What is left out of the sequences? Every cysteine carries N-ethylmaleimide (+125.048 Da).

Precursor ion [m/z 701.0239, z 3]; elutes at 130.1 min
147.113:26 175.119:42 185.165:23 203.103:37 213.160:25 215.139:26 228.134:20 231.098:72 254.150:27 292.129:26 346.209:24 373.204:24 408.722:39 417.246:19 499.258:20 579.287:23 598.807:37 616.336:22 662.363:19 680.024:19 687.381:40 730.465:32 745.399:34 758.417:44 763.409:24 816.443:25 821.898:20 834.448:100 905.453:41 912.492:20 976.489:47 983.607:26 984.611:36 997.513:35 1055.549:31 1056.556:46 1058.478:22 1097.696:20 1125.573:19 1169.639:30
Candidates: no reliable match

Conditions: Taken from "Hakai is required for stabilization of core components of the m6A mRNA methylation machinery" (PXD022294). Species of origin: Drosophila melanogaster. Recorded for this sample: strain: S2R+; material: cells; genotype: control knockdown (lacZ dsRNA). Enzyme used for proteolysis: trypsin. Acquisition details: instrument Q Exactive Plus, fragmentation HCD.